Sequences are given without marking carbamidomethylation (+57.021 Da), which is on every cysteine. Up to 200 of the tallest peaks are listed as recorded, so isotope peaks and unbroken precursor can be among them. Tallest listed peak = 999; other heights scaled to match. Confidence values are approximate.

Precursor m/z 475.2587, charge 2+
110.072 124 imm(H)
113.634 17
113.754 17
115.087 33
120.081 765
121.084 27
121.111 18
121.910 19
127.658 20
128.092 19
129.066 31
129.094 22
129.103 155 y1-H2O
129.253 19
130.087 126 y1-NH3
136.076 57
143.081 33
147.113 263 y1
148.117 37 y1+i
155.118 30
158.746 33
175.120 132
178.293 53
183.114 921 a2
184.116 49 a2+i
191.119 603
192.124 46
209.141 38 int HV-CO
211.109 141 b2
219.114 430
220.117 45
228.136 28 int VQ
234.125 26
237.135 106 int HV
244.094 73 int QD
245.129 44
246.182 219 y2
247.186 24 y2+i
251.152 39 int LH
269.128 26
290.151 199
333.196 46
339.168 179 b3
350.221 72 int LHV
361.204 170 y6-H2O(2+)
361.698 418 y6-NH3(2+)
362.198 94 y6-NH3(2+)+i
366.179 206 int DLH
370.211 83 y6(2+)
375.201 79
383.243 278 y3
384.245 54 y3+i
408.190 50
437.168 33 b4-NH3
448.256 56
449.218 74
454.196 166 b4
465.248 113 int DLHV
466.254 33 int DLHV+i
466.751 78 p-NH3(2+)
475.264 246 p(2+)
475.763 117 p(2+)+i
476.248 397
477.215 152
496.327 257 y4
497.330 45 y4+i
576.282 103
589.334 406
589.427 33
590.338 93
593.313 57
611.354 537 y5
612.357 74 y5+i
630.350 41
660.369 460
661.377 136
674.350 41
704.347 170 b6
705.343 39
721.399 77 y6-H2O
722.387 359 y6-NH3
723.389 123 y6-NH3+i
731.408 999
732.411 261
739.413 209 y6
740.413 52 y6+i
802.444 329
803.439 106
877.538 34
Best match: [Gln->pyro-Glu]-QVQDLHVK
Certainty: 99%
Other contenders: n/a
Modifications: cyclisation to pyroglutamate on the N-terminus
Elemental formula: C42H68N12O13
Calculated mass: 948.5029 Da
Explained intensity: 49%
Backbone bonds with an ion: 6 of 7
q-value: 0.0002
Protein's organism: Homo sapiens
Order not shown by the fragments: Q1-V2

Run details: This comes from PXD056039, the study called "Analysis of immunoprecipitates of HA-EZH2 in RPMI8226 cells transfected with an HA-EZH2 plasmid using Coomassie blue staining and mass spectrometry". organism=Homo sapiens. Recorded for this sample: strain: RPMI8226; material: myeloma cell line immunoprecipitate; genotype: transfected with HA-EZH2 plasmid; treatment: anti-HA immunoprecipitation (bait HA-EZH2); extract: anti-HA immunoprecipitate, SDS-PAGE gel band, trypsin digest. The sample was digested using trypsin. Instrument: LTQ Orbitrap (fragmentation by HCD).